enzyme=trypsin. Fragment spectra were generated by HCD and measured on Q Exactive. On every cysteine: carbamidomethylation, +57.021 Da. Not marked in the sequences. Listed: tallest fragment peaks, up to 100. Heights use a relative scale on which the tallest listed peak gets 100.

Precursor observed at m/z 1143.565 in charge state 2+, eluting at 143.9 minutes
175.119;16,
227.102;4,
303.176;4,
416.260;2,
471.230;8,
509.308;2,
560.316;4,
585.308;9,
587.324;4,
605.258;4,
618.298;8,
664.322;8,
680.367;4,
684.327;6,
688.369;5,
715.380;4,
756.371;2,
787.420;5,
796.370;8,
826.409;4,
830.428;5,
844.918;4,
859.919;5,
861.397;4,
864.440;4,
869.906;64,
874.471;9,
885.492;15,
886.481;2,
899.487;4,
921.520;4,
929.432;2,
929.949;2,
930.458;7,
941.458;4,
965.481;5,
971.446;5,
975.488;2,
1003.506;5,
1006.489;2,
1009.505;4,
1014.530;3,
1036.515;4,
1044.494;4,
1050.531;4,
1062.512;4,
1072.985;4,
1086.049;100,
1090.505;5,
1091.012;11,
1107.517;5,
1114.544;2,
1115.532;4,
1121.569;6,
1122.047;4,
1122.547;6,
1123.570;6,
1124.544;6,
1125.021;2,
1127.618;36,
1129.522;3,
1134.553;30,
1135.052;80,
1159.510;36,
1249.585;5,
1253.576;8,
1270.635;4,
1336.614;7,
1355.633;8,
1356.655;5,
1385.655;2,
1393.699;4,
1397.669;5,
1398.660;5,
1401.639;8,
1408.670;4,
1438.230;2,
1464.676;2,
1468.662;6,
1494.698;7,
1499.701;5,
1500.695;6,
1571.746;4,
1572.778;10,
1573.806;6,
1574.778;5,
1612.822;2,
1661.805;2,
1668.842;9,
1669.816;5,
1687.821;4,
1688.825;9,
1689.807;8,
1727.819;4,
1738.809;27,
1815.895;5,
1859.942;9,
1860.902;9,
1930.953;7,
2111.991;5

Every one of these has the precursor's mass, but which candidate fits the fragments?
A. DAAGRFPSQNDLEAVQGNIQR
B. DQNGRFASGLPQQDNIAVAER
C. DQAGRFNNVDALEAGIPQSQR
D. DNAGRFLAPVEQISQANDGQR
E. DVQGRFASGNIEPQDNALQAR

Which one? A, DAAGRFPSQNDLEAVQGNIQR. Matched fragment ions of the b and y series: 19 for A, 3 for B, 5 for C, 4 for D and 6 for E.

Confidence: 99%
Peak assignments: 175.119 (y1), 303.176 (y2), 416.260 (y3), 471.230 (b5), 587.324 (y5), 618.298 (b6), 715.380 (y6), 826.409 (y15-NH3^2), 869.906 (b17-H2O^2), 885.492 (y8), 1006.489 (y18-NH3^2), 1014.530 (y9), 1044.494 (b10), 1050.531 (y19^2), 1086.049 (y20^2), 1127.618 (y10), 1134.553 (p-H2O^2), 1135.052 (p-NH3^2), 1159.510 (b11), 1401.639 (b13), 1571.746 (b15), 1668.842 (y15), 1738.809 (b17-H2O), 1815.895 (y16), 2111.991 (b20)